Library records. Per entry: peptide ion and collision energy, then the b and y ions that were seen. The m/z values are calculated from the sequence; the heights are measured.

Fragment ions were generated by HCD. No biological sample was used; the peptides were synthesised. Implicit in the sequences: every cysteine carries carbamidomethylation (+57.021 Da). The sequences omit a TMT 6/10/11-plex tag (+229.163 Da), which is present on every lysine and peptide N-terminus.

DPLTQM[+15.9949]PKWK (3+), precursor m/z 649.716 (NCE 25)
- 801.976/999 [y9++]
- 508.836/333 [y4++]
- 376.276/166 [y1]
- 345.197/833 [b1]

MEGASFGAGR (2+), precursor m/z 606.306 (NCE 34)
- 1037.492/480 [b9]
- 980.471/400 [b8]
- 909.434/639 [b7]
- 852.412/569 [b6]
- 851.401/739 [y9]
- 722.358/999 [y8]
- 705.344/739 [b5]
- 665.337/100 [y7]
- 618.312/470 [b4]
- 594.299/110 [y6]
- 547.275/210 [b3]
- 507.267/130 [y5]
- 490.253/729 [b2]
- 361.211/609 [b1]
- 360.199/160 [y4]
- 232.140/120 [y2]
- 175.119/979 [y1]

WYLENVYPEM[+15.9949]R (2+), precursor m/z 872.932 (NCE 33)
- 1423.710/130 [b9]
- 1329.614/70 [y10]
- 1197.614/529 [b7]
- 1166.551/70 [y9]
- 1053.467/50 [y8]
- 1034.551/669 [b6]
- 935.482/649 [b5]
- 924.424/100 [y7]
- 821.440/500 [b4]
- 810.381/30 [y6]
- 711.313/80 [y5]
- 692.397/390 [b3]
- 579.313/649 [b2]
- 548.250/180 [y4]
- 416.250/999 [b1]
- 322.154/280 [y2]
- 175.119/450 [y1]

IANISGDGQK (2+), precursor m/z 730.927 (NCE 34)
- 1118.600/384 [y9]
- 1047.563/154 [y8]
- 933.520/154 [y7]
- 900.499/538 [b7]
- 820.436/461 [y6]
- 733.404/230 [y5]
- 728.450/154 [b5]
- 641.418/307 [b4]
- 561.356/999 [y3]
- 528.334/461 [b3]
- 414.291/384 [b2]
- 376.276/307 [y1]
- 343.254/615 [b1]

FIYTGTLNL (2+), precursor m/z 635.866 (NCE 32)
- 1025.587/280 [b7]
- 912.503/999 [b6]
- 894.493/579 [y8]
- 811.455/539 [b5]
- 754.434/370 [b4]
- 653.386/490 [b3]
- 377.239/130 [b1]
- 246.145/410 [y2]
- 132.102/140 [y1]

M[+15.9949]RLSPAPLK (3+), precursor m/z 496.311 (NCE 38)
- 1111.650/20 [b8]
- 954.619/20 [y7]
- 901.513/10 [b6]
- 841.534/40 [y6]
- 754.502/150 [y5]
- 657.450/110 [y4]
- 586.413/999 [y3]
- 555.863/240 [y8++]
- 499.786/20 [b7++]
- 489.360/380 [y2]
- 451.260/70 [b6++]
- 415.741/10 [b5++]
- 377.755/40 [y5++]
- 376.276/619 [y1]
- 367.215/50 [b4++]
- 329.228/10 [y4++]
- 323.699/10 [b3++]
- 293.710/500 [y3++]
- 267.157/50 [b2++]

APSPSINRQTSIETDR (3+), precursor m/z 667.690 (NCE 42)
- 949.458/80 [y8]
- 913.976/110 [b15++]
- 850.932/280 [y15++]
- 821.400/120 [y7]
- 805.939/90 [b13++]
- 802.405/120 [y14++]
- 782.461/60 [b6]
- 758.889/90 [y13++]
- 741.417/40 [b12++]
- 720.352/110 [y6]
- 684.875/130 [b11++]
- 669.377/280 [b5]
- 641.359/80 [b10++]
- 633.320/40 [y5]
- 590.835/30 [b9++]
- 526.806/50 [b8++]
- 520.236/90 [y4]
- 485.292/280 [b3]
- 398.260/40 [b2]
- 391.194/220 [y3]
- 301.207/549 [b1]
- 290.146/30 [y2]
- 175.119/999 [y1]

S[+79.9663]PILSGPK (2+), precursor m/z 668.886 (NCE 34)
- 940.603/729 [y7]
- 864.443/20 [b6]
- 843.550/40 [y6]
- 730.466/330 [y5]
- 720.389/80 [b4]
- 617.382/599 [y4]
- 607.305/110 [b3]
- 530.350/450 [y3]
- 473.328/370 [y2]
- 470.805/20 [y7++]
- 397.169/999 [b1]
- 376.276/170 [y1]

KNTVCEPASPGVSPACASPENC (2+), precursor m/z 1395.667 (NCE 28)
- 1785.957/120 [b13]
- 1698.925/170 [b12]
- 1600.673/100 [y16]
- 1445.782/629 [b9]
- 1432.583/160 [y14]
- 1358.750/280 [b8]
- 1345.551/719 [y13]
- 1306.646/260 [b21++]
- 1249.625/140 [b20++]
- 1190.660/549 [b6]
- 1136.577/649 [b18++]
- 1093.061/220 [b17++]
- 1092.408/470 [y10]
- 1061.618/90 [b5]
- 1057.542/110 [b16++]
- 1005.376/629 [y9]
- 901.587/210 [b4]
- 893.482/120 [b13++]
- 849.966/50 [b12++]
- 837.287/110 [y7]
- 802.519/50 [b3]
- 677.256/40 [y6]
- 606.219/290 [y5]
- 587.428/60 [b1]
- 519.187/999 [y4]
- 293.091/100 [y2]